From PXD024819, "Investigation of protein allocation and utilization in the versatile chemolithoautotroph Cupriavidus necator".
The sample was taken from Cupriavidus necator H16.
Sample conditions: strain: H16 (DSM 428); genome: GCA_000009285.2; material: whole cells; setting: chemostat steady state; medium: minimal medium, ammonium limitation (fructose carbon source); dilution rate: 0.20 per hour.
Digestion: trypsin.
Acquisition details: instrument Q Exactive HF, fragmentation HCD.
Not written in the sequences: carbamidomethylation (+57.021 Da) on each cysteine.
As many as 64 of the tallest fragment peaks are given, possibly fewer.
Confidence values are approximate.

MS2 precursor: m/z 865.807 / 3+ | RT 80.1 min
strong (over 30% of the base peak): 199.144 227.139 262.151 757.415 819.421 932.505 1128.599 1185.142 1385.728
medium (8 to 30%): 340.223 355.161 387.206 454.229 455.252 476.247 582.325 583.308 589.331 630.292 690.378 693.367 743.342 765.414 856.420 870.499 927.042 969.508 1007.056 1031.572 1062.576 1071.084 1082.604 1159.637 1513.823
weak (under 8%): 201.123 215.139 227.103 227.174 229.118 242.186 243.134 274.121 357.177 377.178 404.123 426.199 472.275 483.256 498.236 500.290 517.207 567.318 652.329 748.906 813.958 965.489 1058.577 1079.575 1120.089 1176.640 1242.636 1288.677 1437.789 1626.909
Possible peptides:
  [Delta:H(2)C(2)]-SLLDQCLLLKPEQVIETIVDSR | 85%
Calculated monoisotopic mass: 2594.3989 Da | Cleavages seen: 19 of 21 | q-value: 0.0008 | Protein match: NAD-reducing hydrogenase HoxS subunit alpha (hoxF, P22317) | Residues: 195-216 | Protein's organism: Cupriavidus necator | Stretches of unproven order: S1-L2, S21-R22
Peak annotations: 199.144 is a2, 201.123 is int. LD-CO, 215.139 is int. TI, 227.103 is int. PE, 227.139 is b2, 227.174 is int. LL, 229.118 is int. LD, 242.186 is int. LK, 243.134 is int. IE, 262.151 is y2, 274.121 is int. CL, 340.223 is b3, 355.161 is int. PEQ, 357.177 is int. LDQ, 377.178 is y3, 387.206 is int. CLL, 404.123 is int. DQC, 454.229 is int. PEQV, 455.252 is b4, 476.247 is y4, 483.256 is int. KPEQ, 500.290 is int. CLLL, 517.207 is int. LDQC, 567.318 is int. PEQVI, 583.308 is b5, 589.331 is y5, 690.378 is y6, 693.367 is y12 2+, 743.342 is b6, 748.906 is y13-NH3 2+, 757.415 is y13 2+, 813.958 is y14 2+, 819.421 is y7, 856.420 is b7, 870.499 is y15 2+, 927.042 is y16 2+, 932.505 is y8, 969.508 is b8, 1007.056 is y17 2+, 1031.572 is y9, 1062.576 is y18-NH3 2+, 1071.084 is y18 2+, 1120.089 is y19-NH3 2+, 1128.599 is y19 2+, 1159.637 is y10, 1185.142 is y20 2+, 1288.677 is y11, 1385.728 is y12, 1513.823 is y13, 1626.909 is y14